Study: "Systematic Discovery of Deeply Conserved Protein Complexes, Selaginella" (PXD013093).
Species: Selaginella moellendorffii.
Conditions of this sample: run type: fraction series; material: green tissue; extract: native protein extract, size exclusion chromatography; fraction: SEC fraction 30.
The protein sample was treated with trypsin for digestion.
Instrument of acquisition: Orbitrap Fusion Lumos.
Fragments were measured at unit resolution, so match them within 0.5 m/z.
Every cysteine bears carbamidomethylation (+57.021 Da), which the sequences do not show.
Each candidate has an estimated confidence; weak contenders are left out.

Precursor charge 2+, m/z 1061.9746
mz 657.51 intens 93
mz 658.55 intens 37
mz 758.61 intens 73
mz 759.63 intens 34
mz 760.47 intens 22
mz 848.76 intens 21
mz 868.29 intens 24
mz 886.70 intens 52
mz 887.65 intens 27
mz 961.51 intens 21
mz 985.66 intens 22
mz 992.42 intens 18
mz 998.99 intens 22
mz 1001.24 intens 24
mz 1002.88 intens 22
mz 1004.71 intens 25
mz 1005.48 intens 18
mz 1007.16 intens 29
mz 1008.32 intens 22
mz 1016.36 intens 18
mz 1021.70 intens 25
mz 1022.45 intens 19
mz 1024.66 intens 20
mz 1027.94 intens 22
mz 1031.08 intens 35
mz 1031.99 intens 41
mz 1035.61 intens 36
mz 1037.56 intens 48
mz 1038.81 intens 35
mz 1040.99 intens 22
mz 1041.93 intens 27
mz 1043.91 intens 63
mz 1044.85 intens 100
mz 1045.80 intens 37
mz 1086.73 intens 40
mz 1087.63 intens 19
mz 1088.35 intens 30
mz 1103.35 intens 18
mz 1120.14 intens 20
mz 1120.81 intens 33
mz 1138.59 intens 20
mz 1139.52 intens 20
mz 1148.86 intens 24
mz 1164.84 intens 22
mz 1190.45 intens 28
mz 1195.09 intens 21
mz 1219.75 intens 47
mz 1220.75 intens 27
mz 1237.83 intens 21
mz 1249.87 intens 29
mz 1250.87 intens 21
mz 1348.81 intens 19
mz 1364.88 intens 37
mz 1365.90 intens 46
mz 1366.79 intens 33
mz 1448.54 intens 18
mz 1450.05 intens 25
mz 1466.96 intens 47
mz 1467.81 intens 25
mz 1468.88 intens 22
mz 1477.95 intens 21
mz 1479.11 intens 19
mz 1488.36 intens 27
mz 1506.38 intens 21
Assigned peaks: 657.51 y6, 758.61 y7, 886.70 y8, 985.66 y9, 1086.73 y10, 1249.87 y11, 1364.88 y12, 1477.95 y13, 1004.71 y17 2+, 1037.56 b8, 1138.59 b9, 1237.83 b10, 1365.90 b11, 1466.96 b12, 1219.75 b10-H2O, 1348.81 b11-NH3, 658.55 y6 isotope, 759.63 y7 isotope, 887.65 y8 isotope, 1087.63 y10 isotope, 1220.75 b10-H2O isotope, 1250.87 y11 isotope, 1366.79 b11 isotope, 1467.81 b12 isotope, 1479.11 y13 isotope
What it could be:
1. N[Deamidated]GM[Oxidation]YYLDYTVQTPGEAQR, probability 95%
Molecular formula: C92H135N23O33S; Mass error: +1.6 ppm; Share of listed intensity explained: 45%; Bonds covered: 9 of 17; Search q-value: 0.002; From protein: PsbP C-terminal domain-containing protein (SELMODRAFT_448162, D8T580); Precursor neutral mass: 2121.935 Da; Order taken from the database: G2-Y5, P13-R18